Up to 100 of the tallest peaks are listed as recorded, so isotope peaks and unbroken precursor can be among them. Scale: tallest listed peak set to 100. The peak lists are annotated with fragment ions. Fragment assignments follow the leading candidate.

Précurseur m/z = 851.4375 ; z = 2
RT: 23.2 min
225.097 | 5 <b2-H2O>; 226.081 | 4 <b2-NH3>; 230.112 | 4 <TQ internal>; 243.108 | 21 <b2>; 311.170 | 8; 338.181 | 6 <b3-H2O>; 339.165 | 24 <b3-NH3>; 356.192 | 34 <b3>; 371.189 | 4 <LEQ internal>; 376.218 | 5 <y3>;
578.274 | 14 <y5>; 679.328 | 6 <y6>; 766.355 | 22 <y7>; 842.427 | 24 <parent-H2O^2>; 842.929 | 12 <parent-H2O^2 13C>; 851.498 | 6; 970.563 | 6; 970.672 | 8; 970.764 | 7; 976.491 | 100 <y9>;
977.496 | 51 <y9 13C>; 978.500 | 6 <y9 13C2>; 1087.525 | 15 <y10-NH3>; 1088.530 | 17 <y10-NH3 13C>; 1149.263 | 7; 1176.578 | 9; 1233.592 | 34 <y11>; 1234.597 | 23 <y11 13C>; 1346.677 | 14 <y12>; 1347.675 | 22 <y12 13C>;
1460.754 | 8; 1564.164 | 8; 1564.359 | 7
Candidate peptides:
  QNILEQPISTSDTQK, 99%
Modified residues: none
Bonds covered: 8 of 14
Precursor neutral mass: 1700.860 Da

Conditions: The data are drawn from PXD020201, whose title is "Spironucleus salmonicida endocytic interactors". The sample was taken from Spironucleus salmonicida. Experimental condition: extract: native anti-HA co-immunoprecipitation eluate. Protein digestion was performed with trypsin. MS/MS acquired on Orbitrap Fusion Lumos.